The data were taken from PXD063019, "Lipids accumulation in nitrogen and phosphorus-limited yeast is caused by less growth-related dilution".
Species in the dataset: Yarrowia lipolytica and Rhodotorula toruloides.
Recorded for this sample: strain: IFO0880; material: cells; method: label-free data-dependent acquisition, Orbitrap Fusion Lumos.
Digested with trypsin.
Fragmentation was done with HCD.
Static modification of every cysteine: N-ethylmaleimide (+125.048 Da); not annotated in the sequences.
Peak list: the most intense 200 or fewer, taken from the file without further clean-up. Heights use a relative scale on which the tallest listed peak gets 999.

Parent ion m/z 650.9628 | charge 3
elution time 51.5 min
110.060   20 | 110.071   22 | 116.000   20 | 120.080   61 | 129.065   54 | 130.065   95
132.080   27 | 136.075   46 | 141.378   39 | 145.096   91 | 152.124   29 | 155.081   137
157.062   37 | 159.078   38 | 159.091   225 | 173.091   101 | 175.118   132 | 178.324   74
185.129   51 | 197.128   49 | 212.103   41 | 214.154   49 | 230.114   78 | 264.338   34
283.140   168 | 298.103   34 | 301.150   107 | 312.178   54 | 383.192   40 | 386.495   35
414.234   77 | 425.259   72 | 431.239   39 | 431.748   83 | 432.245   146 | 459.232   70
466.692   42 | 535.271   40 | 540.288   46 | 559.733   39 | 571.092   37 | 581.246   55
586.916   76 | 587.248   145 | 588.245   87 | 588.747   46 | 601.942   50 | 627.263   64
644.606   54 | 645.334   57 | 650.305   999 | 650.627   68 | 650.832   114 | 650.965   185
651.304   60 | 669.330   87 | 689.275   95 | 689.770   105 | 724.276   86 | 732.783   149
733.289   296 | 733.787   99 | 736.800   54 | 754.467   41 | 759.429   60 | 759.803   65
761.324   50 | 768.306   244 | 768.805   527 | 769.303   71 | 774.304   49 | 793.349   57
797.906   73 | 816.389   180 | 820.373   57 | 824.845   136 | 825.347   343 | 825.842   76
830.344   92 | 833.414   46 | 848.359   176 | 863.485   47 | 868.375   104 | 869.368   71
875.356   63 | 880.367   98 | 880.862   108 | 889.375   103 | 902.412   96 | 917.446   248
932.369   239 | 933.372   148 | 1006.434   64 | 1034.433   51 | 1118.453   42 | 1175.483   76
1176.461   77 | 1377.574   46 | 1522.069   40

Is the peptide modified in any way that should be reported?
Nope.

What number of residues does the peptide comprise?
Peptide length = 15 residues.

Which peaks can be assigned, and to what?
y1: 175.118
y2: 312.178
y3: 425.259
y4: 540.288
y5: 669.330
y6: 816.389
y7: 917.446
y7 2+: 459.232
b6: 761.324
b7: 848.359
b8: 1034.433
y14-NH3 2+: 889.375
b7-H2O: 830.344
b9-NH3: 1118.453
b9-NH3 2+: 559.733
b14-NH3 2+: 880.367
a8: 1006.434
prec 3+: 650.965
imm H: 110.071
imm F: 120.080
imm W: 159.091
prec 3+ M+1: 651.304
b14-NH3 2+ M+1: 880.862

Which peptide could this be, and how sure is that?
  RCTSSTSWTFEDLHR (0.99)
Probable co-eluting peptide: ATQLASSDGWGTM[Oxidation]CSHR (3+, m/z 650.28): b2 173.091, b3 301.150, b4 414.234, y4 627.263, y5 774.304, y7 932.369